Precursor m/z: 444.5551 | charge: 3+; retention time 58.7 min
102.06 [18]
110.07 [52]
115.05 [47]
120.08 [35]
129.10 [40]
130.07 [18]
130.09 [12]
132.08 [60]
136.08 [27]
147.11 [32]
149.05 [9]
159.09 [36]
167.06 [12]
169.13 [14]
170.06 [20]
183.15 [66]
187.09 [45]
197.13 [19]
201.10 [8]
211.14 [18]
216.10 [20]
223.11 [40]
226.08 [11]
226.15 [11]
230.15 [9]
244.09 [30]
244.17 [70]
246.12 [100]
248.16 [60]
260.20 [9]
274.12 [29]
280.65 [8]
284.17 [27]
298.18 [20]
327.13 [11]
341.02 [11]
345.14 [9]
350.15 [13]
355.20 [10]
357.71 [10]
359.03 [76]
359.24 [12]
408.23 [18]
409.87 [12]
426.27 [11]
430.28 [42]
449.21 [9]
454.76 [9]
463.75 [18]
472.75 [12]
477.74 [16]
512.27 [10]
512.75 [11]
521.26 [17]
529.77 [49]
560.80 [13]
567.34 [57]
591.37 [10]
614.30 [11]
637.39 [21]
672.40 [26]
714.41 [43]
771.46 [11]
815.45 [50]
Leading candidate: SWNETFHARLA
Certainty: 99%
Modified residues: none
Chemical formula: C60H86N18O17
Calculated mass: 1330.6418 Da
Precursor mass error: +1.2 ppm
Bonds covered: 7 of 10
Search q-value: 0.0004
Protein match: ATP synthase peripheral stalk subunit d, mitochondrial (Atp5pd, Q9DCX2)
Residues: 33-43
Observed mass: 1330.643 Da
Order taken from the database: S1-W2, R9-A11
Annotation: a2+ = 246.12; y5+ = 567.34; imm(H) = 110.07; y7+ = 815.45; y9++ = 529.77; y6+ = 714.41; y4+ = 430.28; imm(W) = 159.09; imm(F) = 120.08; b2+ = 274.12; y5++ = 284.17; y7++ = 408.23; imm(E) = 102.06; y8-H2O++ = 463.75; y9-NH3++ = 521.26; y8++ = 472.75; y3+ = 359.24; NET-H2O internal = 327.13; y10-NH3++ = 614.30; y6++ = 357.71; NET internal = 345.14

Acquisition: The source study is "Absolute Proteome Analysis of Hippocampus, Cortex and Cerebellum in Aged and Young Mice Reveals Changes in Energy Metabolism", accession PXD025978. Sample source (organism): Mus musculus. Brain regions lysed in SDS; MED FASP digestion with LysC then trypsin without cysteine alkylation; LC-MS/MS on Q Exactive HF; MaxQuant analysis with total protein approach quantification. Recorded for this sample: strain: C57BL/10J; extract: SDS lysate, MED FASP LysC and trypsin digest. Cleaved with trypsin. Which instrument and fragmentation? Q Exactive HF and HCD.